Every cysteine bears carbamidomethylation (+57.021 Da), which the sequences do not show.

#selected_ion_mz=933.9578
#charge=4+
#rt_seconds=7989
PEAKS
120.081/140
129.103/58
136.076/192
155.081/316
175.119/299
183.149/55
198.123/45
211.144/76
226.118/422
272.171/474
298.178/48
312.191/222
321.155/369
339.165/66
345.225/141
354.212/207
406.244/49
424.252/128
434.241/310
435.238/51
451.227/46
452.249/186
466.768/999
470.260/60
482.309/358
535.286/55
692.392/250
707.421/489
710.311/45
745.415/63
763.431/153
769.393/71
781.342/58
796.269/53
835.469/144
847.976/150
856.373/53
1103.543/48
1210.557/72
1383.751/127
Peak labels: 136.076 [immonium Y]; 155.081 [internal-PG]; 175.119 [y1]; 183.149 [internal-PI-CO]; 198.123 [internal-QP-CO]; 211.144 [internal-PI]; 226.118 [internal-QP]; 272.171 [y2]; 298.178 [internal-PSI]; 312.191 [internal-PIT]; 339.165 [internal-PGPS]; 354.212 [y6(2+)]; 451.227 [internal-PGAPQ]; 452.249 [internal-PGPSI]; 466.768 [y9(2+)]; 482.309 [y4]; 692.392 [y14(2+)]; 707.421 [y6]; 710.311 [b7-H2O]; 781.342 [b8-H2O]; 835.469 [y8]; 847.976 [y17(2+)]; 856.373 [b9]; 1383.751 [y14]
Rank 1: GSYSYVAAGSSGNDYDLMAQPITPGPSIPGAPQPIPR at M+1
Posterior probability: 85%
Mods: none | Elemental formula: C165H251N43O54S | Bonds covered: 9 of 36 | Species: Homo sapiens | Neutral mass: 3731.802 Da (M+1 peak) | Order not fixed by the main ion series: G1-G9, S10-Q20, P21-T23, P24-I28, G30-A31, P32-Q33, P34-I35

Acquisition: Sample: Homo sapiens. Recorded for this sample: strain: primary erythroid progenitor (CFU-E) cells; material: whole cell lysate; clinical group: healthy donor; treatment: unstimulated, growth factor deprived; method: label-free LC-MS/MS, Q Exactive. Digestion of the proteins employed trypsin. The data were collected using HCD fragmentation.